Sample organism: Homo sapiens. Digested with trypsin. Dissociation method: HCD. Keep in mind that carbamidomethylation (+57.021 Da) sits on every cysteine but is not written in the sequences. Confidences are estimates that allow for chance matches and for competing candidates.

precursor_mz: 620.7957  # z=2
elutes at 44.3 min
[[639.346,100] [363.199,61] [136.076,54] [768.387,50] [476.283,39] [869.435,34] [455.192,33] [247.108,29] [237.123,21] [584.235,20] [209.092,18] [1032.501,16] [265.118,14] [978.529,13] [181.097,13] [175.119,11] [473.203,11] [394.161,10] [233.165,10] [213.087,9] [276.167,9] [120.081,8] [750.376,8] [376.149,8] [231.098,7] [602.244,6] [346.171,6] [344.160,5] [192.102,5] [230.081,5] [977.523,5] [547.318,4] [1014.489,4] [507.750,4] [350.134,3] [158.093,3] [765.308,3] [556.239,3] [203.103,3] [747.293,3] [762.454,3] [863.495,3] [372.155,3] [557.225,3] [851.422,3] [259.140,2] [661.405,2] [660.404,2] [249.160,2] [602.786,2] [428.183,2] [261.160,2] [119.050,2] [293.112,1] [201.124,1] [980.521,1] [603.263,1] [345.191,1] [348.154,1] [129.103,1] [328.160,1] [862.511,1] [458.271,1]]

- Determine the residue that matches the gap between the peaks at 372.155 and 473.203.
  The residue matching the gap of 101.048 is threonine (T), residue mass 101.048.

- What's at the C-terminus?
  Arginine, R.

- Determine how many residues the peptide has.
  10 amino acid residues.

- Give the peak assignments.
  immonium Y at 136.08, y1-NH3 at 158.09, y1 at 175.12, a2 at 181.10, internal-IS at 201.12, internal-TE-CO at 203.10, b2 at 209.09, internal-TE-H2O at 213.09, internal-TE at 231.10, internal-YT-CO at 237.12, internal-YT-H2O at 247.11, y2-NH3 at 259.14, internal-YT at 265.12, y2 at 276.17, internal-EY at 293.11, a3 at 344.16, y3-H2O at 345.19, y3-NH3 at 346.17, y3 at 363.20, b3 at 372.16, internal-YTE-H2O at 376.15, internal-YTE at 394.16, b4-H2O at 455.19, y4-H2O at 458.27, b4 at 473.20, y4 at 476.28, y8-H2O^2+ at 507.75, internal-YTEY at 557.23, b5-H2O at 584.24, b5 at 602.24, y5 at 639.35, b6-H2O at 747.29, y6-H2O at 750.38, b6 at 765.31, y6 at 768.39, y7-H2O at 851.42, y7 at 869.44, y8-H2O at 1014.49, y8 at 1032.50

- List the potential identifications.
  [Gln->pyro-Glu]-QPYTEYISTR [99%]

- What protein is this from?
  MAPK/MAK/MRK overlapping kinase (MOK, Q9UQ07), residues 156 to 165.